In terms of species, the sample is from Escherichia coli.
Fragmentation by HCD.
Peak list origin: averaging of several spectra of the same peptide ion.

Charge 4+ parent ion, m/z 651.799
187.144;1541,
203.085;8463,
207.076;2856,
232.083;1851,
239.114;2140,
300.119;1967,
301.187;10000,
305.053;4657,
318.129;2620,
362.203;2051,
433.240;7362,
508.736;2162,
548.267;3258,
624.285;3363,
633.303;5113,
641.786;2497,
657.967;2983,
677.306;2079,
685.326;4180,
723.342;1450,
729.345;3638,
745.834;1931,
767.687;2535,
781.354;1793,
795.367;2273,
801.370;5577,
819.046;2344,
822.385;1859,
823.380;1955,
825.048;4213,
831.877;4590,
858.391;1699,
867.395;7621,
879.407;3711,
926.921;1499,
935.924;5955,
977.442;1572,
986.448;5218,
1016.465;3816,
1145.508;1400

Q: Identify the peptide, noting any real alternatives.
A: MATDTLTHATAHAHEHGHHDAGGTK (99%)

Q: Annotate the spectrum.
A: 203.09 [b2] | 239.11 [internal-TH] | 300.12 [internal-TDT-H2O] | 318.13 [internal-TDT] | 362.20 [y4] | 433.24 [y5] | 508.74 [y10^2] | 548.27 [y6] | 624.29 [y18^3] | 641.79 [y12^2] | 657.97 [y19^3] | 677.31 [y13^2] | 685.33 [y7] | 729.35 [y21^3] | 745.83 [y14^2] | 767.69 [y22^3] | 781.35 [y15^2] | 801.37 [y23^3] | 822.39 [y8] | 823.38 [y8 iso1] | 825.05 [y24^3] | 831.88 [y16^2] | 858.39 [y17-H2O^2] | 867.40 [y17^2] | 879.41 [y9] | 926.92 [y18-H2O^2] | 935.92 [y18^2] | 977.44 [y19-H2O^2] | 986.45 [y19^2] | 1016.47 [y10] | 1145.51 [y11]

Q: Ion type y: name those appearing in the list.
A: y4, y5, y6, y7, y8, y9, y10, y11, y12, y13, y14, y15, y16, y17, y18, y19, y21, y22, y23 and y24.